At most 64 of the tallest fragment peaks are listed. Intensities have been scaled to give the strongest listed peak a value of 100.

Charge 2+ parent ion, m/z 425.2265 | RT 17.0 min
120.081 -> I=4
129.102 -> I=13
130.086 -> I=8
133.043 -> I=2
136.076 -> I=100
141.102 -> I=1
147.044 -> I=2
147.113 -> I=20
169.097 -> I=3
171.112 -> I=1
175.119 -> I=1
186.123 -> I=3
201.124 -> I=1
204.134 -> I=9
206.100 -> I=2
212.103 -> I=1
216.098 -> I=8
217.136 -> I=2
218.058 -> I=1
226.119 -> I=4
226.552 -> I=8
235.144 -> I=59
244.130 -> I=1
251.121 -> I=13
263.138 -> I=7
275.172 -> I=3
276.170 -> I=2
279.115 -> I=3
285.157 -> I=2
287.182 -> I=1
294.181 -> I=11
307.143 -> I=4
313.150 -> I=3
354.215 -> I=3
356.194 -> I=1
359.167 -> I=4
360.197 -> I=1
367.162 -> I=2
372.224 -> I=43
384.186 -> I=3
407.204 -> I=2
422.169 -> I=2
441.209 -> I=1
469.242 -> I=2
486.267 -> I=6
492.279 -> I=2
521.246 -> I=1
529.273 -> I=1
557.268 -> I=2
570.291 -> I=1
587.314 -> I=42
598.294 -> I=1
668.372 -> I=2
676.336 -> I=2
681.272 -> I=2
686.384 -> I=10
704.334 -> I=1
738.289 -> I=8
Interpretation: YVTNPAGK
How sure: 0.99
Modifications: none
Share of listed intensity explained: 80%
Backbone bonds with an ion: 7 of 7
From protein: Bifunctional protein FolD (folD, H9UE70)
Residues: 142-149
Measured neutral mass: 848.438 Da
Order taken from the database: none
Ions assigned: Imm-Y at 136.08, a2 at 235.14, y4 at 372.22, y6 at 587.31, y1 at 147.11, y1-H2O at 129.10, y7 at 686.38, y2 at 204.13, y1-NH3 at 130.09, internal-TN at 216.10, b2 at 263.14, y5 at 486.27, internal-PAG at 226.12, y4-H2O at 354.22, y3 at 275.17, internal-TNPA at 384.19, y2-H2O at 186.12, internal-PA at 169.10, internal-TNP at 313.15, y5-NH3 at 469.24, b5-H2O at 557.27, y7-H2O at 668.37, y6-H2O 2+ at 285.16, y6-NH3 at 570.29, internal-NP at 212.10, internal-VT at 201.12, internal-PA-CO at 141.10

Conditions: The material is from Fervidobacterium pennivorans DSM 9078. Sample details: strain: DSM 9078; genome: CP003260. The digestion used trypsin. Instrument: Orbitrap Exploris 480.